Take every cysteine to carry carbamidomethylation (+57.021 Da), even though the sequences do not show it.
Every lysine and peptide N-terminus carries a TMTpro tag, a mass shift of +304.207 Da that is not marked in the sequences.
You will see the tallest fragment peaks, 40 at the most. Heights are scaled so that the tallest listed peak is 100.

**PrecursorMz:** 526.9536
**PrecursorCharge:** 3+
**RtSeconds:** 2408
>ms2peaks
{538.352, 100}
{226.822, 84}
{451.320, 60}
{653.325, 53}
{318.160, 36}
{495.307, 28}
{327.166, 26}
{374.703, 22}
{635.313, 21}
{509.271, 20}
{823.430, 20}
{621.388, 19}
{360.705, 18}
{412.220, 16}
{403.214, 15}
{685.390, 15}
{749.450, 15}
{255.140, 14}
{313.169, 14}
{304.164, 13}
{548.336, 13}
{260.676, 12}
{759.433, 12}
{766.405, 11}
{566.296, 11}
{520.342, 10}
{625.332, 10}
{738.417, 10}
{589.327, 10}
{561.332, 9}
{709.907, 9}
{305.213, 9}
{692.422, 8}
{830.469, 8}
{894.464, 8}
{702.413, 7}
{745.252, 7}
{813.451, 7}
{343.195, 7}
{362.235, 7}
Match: GM[Oxidation]GSLGAM[Oxidation]SK
Confidence: near certain
Modifications: oxidation on M2 and oxidation on M8
Monoisotopic mass: 1577.8402 Da
Cleavages seen: 9 of 9
Taxon: Bdellovibrio bacteriovorus
Neutral mass: 1577.839 Da
Order not fixed by the main ion series: none
Peak assignments: 451.320 is y1, 538.352 is y2, 685.390 is y3, 343.195 is y3^2, 813.451 is y5, 362.235 is b1, 509.271 is b2, 566.296 is b3, 653.325 is b4, 766.405 is b5, 823.430 is b6, 894.464 is b7, 520.342 is y2-18, 260.676 is y2-18^2, 621.388 is y3-64, 692.422 is y4-64, 738.417 is y4-18, 749.450 is y5-64, 589.327 is b4-64, 635.313 is b4-18, 702.413 is b5-64, 759.433 is b6-64, 830.469 is b7-64, 625.332 is a4, 305.213 is tag ion

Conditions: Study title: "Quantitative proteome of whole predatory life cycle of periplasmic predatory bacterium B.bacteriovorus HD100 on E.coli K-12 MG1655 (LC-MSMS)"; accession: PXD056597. The sample comes from Bdellovibrio bacteriovorus HD100. Conditions of this sample: strain: HD100 and K-12 MG1655; material: cell pellet; genotype: wild type; medium: Ca/HEPES buffer. The proteins underwent trypsin digestion. The data come from Orbitrap Fusion Lumos.